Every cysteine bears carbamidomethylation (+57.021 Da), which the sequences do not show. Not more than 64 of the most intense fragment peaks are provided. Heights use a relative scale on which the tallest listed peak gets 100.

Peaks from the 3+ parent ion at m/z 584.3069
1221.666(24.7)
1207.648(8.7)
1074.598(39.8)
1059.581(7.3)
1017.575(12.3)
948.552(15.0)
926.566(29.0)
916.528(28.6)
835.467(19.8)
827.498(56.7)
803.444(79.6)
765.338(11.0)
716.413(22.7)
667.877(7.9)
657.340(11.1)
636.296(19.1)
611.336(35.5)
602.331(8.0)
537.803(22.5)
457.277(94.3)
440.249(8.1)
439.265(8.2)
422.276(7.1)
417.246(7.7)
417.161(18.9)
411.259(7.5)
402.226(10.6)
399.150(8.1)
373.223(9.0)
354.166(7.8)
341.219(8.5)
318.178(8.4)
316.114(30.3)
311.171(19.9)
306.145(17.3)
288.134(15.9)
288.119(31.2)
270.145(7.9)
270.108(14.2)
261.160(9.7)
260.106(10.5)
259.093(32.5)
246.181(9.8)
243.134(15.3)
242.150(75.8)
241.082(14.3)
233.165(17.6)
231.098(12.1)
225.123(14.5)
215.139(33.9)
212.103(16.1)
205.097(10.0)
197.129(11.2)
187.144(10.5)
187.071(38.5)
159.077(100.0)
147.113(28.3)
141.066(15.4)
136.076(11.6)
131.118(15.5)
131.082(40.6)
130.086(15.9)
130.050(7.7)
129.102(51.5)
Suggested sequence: TGEEIFGTISMKPNVK
Estimated confidence: firm
PTMs: none
Elemental formula: C77H127N19O25S
Explained intensity: 75%
Bonds covered: 12 of 15
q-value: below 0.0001
Source protein: type I protein arginine methyltransferase (prmt1, A0A8C4E4E5)
Residues: 347-362
Protein's organism: Dicentrarchus labrax
Precursor neutral mass: 1749.899 Da
Assignments: 159.077 b2; 457.277 y4; 803.444 y7; 129.102 y1-H2O; 131.082 a2; 1074.598 y10; 187.071 internal GE; 611.336 y11++; 215.139 internal TI; 259.093 internal EE; 288.119 b3; 316.114 internal GEE; 916.528 y8; 147.113 y1; 1221.666 y11; 716.413 y6; 537.803 y10++; 311.171 internal PNV; 417.161 b4; 233.165 internal IF-CO; 306.145 internal FGT; 212.103 internal PN; 288.134 internal FGT-H2O; 130.086 y1-NH3; 141.066 b2-H2O; 243.134 internal EI; 225.123 internal EI-H2O; 241.082 internal EE-H2O; 270.108 b3-H2O; 1017.575 y9; 231.098 internal EE-CO; 197.129 internal TI-H2O; 402.226 y7++; 187.144 internal TI-CO; 205.097 internal FG; 246.181 y2; 261.160 internal IF; 318.178 internal IFG; 439.265 y4-H2O; 399.150 b4-H2O; 440.249 y4-NH3; 602.331 y11-H2O++; 667.877 y12++

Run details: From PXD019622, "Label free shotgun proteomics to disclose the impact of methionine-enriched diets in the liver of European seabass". Taxon: Dicentrarchus labrax. The sample: material: liver; time: 85 days of feeding. Proteolysis was carried out with trypsin. Recorded on Q Exactive.